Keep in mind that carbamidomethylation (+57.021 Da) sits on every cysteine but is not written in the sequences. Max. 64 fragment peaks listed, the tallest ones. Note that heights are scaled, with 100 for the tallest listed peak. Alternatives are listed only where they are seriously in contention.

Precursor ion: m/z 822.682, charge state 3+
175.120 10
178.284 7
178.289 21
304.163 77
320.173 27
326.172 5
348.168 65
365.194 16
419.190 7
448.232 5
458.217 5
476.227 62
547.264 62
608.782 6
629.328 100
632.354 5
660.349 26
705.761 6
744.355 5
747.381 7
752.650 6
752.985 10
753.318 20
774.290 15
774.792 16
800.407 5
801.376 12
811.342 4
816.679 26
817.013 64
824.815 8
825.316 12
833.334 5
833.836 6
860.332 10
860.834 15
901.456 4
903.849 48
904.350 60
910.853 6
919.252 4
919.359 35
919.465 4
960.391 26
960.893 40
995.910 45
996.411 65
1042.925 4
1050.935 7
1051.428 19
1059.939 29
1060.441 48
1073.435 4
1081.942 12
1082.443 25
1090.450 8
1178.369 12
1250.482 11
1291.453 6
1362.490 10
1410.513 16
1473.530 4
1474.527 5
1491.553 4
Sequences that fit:
1) LN(-17.03)HQAISATHCCECGDPIDER (confidence 45%)
2) LNHQ(-17.03)AISATHCCECGDPIDER (confidence 30%)
Localization is not certain.
Precursor neutral mass: 2465.024 Da
Annotation under the best match: 175.120 y1, 304.163 y2, 320.173 a3, 326.172 internal DPI, 348.168 b3, 419.190 y3, 448.232 a4, 458.217 b4-18, 476.227 b4, 547.264 b5, 608.782 b11(2+), 629.328 y5, 632.354 a6, 660.349 b6, 705.761 y11(2+), 744.355 y6, 747.381 b7, 752.650 y19(3+), 752.985 y19(3+) 13C, 753.318 b13(2+), 774.290 y12(2+), 774.792 y12(2+) 13C, 800.407 b8-18, 801.376 y7, 816.679 p-18(3+), 817.013 p-17(3+), 824.815 y13(2+), 825.316 y13(2+) 13C, 833.334 b14(2+), 833.836 b14(2+) 13C, 860.332 y14(2+), 860.834 y14(2+) 13C, 901.456 b9-18, 903.849 y15(2+), 904.350 y15(2+) 13C, 910.853 b16-17(2+), 919.359 b16(2+), 919.465 b9, 960.391 y16(2+), 960.893 y16(2+) 13C, 995.910 y17(2+), 996.411 y17(2+) 13C, 1050.935 y18-18(2+), 1051.428 y18-17(2+), 1059.939 y18(2+), 1060.441 y18(2+) 13C, 1081.942 b19(2+), 1082.443 b19(2+) 13C, 1090.450 y9, 1250.482 y10, 1410.513 y11

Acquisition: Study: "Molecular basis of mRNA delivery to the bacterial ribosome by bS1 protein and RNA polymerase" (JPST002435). The sample analysed here came from Escherichia coli. Experimental condition: fraction: peptide SEC fraction 9. Proteins were subjected to digestion with trypsin. Precursors were fragmented using HCD; instrument: Orbitrap Fusion Lumos.